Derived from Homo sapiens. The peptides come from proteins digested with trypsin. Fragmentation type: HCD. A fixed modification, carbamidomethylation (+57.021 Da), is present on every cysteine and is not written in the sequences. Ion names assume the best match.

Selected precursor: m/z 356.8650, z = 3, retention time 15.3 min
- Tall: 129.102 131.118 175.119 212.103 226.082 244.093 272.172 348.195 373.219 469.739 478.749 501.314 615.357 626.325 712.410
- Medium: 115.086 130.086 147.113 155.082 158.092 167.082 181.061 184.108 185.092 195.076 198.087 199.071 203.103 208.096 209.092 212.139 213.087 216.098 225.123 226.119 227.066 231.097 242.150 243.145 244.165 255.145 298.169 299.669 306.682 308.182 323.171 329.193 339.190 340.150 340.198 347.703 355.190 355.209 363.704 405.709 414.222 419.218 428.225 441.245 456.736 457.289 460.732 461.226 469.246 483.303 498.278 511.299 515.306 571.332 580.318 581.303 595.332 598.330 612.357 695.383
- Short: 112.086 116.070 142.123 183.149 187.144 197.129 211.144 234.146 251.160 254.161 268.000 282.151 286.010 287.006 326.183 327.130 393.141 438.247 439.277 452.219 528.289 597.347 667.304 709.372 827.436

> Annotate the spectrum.
- 112.086: imm(R-17)
- 158.092: y1-17
- 175.119: y1
- 184.108: int PN-28
- 185.092: int DP-28
- 212.103: int PN
- 213.087: int DP
- 216.098: int QD-28
- 225.123: b2-17
- 242.150: b2
- 243.145: int NK
- 244.093: int QD
- 251.160: y4^2+
- 254.161: y2-18
- 255.145: y2-17
- 272.172: y2
- 299.669: y5-17^2+
- 308.182: y5^2+
- 327.130: int DPN
- 340.150: b3-17
- 340.198: int PNK
- 347.703: y6-18^2+
- 348.195: y6-17^2+
- 355.209: y3-18
- 373.219: y3
- 405.709: y7-17^2+
- 414.222: y7^2+
- 441.245: int PNKT
- 469.246: y8-18^2+
- 469.739: y8-17^2+
- 483.303: y4-18
- 501.314: y4
- 597.347: y5-18
- 598.330: y5-17
- 615.357: y5
- 695.383: y6-17
- 712.410: y6
- 827.436: y7

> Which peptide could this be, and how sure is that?
LQDPNKTPR, probability 99%

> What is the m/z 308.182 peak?
At m/z 308.182: y5^2+, corresponding to the last 5 residues (NKTPR), charge 2+.

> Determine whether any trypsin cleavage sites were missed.
1 (after K6).